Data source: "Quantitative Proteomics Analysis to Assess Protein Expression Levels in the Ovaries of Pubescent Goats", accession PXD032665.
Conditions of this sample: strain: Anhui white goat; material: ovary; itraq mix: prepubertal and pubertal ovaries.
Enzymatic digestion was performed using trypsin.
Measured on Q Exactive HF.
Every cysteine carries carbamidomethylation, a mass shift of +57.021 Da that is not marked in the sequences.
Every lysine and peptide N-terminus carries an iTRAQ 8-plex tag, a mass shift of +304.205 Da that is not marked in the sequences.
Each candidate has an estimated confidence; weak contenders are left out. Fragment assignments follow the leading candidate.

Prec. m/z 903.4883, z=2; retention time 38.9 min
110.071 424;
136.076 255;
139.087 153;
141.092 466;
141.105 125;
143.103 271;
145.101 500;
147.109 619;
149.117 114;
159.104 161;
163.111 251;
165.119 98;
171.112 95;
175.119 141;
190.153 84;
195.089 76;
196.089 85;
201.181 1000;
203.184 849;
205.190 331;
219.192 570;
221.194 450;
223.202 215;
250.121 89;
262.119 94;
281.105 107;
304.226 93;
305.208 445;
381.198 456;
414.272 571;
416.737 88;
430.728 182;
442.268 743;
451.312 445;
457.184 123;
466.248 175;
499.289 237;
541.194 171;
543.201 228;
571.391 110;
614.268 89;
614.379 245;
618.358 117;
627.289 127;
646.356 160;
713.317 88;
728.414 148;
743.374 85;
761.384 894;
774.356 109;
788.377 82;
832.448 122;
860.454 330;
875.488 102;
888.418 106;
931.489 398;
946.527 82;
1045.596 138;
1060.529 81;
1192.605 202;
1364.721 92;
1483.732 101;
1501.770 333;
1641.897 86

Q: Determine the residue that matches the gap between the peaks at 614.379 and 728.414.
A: The spacing of 114.035 matches asparagine (N), whose residue mass is 114.043.

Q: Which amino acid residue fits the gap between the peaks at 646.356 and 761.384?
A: The gap is 115.028, which matches aspartate (D), residue mass 115.027.

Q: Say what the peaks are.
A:
- imm H, 110.071
- imm Y, 136.076
- a1, 414.272
- b5++, 430.728
- b1, 442.268
- y1, 451.312
- b6++, 466.248
- b2, 499.289
- y2, 614.379
- a3, 618.358
- b3, 646.356
- y3, 728.414
- b4-H2O, 743.374
- b4, 761.384
- b5, 860.454
- y4, 875.488
- b6, 931.489
- y5, 946.527
- y6, 1045.596
- b8, 1192.605
- y9, 1364.721

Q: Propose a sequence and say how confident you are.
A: HGFDVAFNYK (firm, 99%)